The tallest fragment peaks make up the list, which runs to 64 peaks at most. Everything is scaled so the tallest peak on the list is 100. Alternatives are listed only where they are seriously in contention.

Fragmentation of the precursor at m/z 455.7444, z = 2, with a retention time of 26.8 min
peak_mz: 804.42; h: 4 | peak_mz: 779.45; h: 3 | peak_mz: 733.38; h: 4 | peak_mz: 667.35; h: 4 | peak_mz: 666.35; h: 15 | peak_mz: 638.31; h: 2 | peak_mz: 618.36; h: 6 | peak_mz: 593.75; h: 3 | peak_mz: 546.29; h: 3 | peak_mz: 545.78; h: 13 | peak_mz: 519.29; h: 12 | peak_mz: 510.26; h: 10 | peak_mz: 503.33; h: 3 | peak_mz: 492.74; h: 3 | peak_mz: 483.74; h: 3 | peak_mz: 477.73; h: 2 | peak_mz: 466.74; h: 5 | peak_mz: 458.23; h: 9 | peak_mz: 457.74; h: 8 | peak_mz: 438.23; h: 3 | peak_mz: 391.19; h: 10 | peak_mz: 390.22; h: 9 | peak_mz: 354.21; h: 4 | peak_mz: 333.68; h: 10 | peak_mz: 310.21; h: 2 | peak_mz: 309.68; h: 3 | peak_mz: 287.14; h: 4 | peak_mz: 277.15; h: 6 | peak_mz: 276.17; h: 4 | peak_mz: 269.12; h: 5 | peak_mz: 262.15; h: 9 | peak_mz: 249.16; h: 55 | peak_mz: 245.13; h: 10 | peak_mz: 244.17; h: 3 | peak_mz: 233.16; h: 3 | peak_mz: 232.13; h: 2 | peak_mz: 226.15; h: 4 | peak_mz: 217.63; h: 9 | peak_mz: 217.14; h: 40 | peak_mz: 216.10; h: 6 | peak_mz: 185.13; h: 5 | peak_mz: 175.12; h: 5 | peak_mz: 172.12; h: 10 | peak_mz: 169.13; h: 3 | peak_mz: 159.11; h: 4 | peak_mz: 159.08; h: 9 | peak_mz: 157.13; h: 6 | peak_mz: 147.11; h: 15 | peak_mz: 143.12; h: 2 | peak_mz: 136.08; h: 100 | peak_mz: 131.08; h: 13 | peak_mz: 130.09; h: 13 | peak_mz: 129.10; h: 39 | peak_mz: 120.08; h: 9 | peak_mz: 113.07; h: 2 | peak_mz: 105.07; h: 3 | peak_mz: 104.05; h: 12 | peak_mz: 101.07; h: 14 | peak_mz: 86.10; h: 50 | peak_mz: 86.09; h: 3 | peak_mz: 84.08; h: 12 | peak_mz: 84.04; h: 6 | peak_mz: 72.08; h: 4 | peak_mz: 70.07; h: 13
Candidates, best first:
1) MLFKESR (very high, 99%)
Modifications: none
Elemental formula: C40H67N11O11S
Monoisotopic mass: 909.4742 Da
Mass error: +0.0 ppm
Share of listed intensity explained: 32%
Bonds covered: 6 of 6
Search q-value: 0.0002
Protein: Ubinuclein-2 (Ubn2, Q80WC1)
Organism: Mus musculus
Precursor neutral mass: 909.474 Da
Peak assignments: 84.04 imm E-H2O, 84.08 imm K-NH3, 86.10 imm L/I, 104.05 imm M, 120.08 imm F, 175.12 y1+, 217.14 a2+, 245.13 b2+, 262.15 y2+, 333.68 y5++, 390.22 y6++, 391.19 y3+, 519.29 y4+, 666.35 y5+, 779.45 y6+
Likely also present: YIASQADDRSLK (3+), giving 147.11 y1+, 277.15 b2+, 503.33 y4+, 618.36 y5+, 733.38 y6+, 804.42 y7+

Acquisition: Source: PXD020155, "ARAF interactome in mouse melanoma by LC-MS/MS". Sample species: Mus musculus. Experimental condition: strain: NRAS-mutated mouse melanoma cells; material: cultured melanoma cells; medium: HAM F-12 with 10% fetal bovine serum; extract: anti-ARAF immunoprecipitation, on-bead tryptic digest. Proteins were subjected to digestion with trypsin. Tandem mass spectra were obtained on Q Exactive HF-X by means of HCD fragmentation.